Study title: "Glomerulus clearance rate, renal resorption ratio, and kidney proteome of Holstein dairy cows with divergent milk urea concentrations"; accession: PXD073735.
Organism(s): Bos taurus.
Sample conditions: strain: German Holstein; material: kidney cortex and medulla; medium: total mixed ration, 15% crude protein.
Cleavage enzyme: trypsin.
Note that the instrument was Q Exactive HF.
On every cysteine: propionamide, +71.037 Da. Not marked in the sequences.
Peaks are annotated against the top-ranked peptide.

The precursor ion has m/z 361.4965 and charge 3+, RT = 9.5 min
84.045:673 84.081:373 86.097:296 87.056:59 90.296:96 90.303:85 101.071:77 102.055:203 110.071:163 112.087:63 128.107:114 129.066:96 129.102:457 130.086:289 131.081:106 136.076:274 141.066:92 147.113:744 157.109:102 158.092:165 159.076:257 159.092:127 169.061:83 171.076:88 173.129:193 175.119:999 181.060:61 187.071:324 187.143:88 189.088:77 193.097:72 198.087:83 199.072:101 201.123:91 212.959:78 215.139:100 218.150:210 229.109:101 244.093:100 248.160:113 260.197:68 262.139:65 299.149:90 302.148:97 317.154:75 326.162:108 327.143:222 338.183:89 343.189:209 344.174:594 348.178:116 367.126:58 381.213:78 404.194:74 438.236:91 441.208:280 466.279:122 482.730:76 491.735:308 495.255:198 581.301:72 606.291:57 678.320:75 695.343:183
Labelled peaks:
- 147.11: y1
- 218.15: y2
- 381.21: y3
- 438.24: y4
- 495.26: y5
- 129.10: y1-H2O
- 130.09: y1-NH3
- 201.12: y2-NH3
- 606.29: y6-NH3
- 199.07: b2-H2O
- 102.06: a1
- 189.09: a2
- 244.09: internal GEG
- 84.05: imm. E-H2O
- 84.08: imm. K-NH3
- 101.07: imm. Q
- 136.08: imm. Y
Best match: ESGEGQGGYAK
Match confidence: near certain
Mods: none
Chemical formula: C44H67N13O19
Theoretical neutral mass: 1081.4676 Da
Intensity explained: 36%
Cleavages seen: 5 of 10
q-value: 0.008
From protein: NAD(P) transhydrogenase, mitochondrial (NNT, P11024)
Location: 280-290
Protein's organism: Bos taurus
Precursor neutral mass: 1081.468 Da